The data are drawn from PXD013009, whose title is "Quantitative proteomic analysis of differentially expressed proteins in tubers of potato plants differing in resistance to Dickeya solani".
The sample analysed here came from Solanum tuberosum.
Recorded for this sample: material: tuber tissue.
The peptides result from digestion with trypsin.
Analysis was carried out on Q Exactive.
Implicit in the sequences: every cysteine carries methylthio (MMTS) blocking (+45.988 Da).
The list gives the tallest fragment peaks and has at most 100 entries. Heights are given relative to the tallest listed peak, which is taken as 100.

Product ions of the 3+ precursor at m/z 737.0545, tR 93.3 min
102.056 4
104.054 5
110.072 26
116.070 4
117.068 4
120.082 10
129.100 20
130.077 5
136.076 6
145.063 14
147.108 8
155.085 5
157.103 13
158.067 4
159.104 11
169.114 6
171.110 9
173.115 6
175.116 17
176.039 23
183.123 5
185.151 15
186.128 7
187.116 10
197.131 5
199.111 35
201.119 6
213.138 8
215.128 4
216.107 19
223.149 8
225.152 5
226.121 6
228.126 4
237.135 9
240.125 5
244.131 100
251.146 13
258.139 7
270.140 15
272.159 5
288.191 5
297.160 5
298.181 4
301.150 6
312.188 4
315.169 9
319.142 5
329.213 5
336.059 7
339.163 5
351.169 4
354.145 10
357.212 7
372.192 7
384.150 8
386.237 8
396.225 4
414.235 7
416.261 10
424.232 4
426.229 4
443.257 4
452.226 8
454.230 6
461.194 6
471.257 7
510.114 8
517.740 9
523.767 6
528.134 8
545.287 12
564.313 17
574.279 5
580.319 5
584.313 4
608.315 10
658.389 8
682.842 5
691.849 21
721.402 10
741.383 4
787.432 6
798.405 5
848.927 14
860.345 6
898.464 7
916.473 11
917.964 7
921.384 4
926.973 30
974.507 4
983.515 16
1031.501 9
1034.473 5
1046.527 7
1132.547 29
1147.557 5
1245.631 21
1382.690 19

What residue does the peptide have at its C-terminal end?
Residue: arginine (R).

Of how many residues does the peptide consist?
20 residues in total.

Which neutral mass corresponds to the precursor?
2208.142 Da, obtained as 3 × (m/z − 1.00728).

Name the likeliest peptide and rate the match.
SGVLGVTNVHLTDEEIEQLR
Confidence: almost certain

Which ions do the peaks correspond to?
102.06 (Imm-E); 110.07 (Imm-H); 117.07 (a2); 145.06 (b2); 226.12 (b3-H2O); 237.14 (internal-VH); 244.13 (b3); 357.21 (b4); 386.24 (a5); 396.23 (b5-H2O); 414.24 (b5); 416.26 (y3); 452.23 (internal-TNVH); 658.39 (y5); 682.84 (y11-H2O^2+); 691.85 (y11^2+); 741.38 (y12^2+); 787.43 (y6); 798.41 (y13^2+); 848.93 (y14^2+); 898.46 (y15^2+); 916.47 (y7); 917.96 (y16-H2O^2+); 926.97 (y16^2+); 974.51 (y17-H2O^2+); 983.52 (y17^2+); 1031.50 (y8); 1132.55 (y9); 1245.63 (y10); 1382.69 (y11)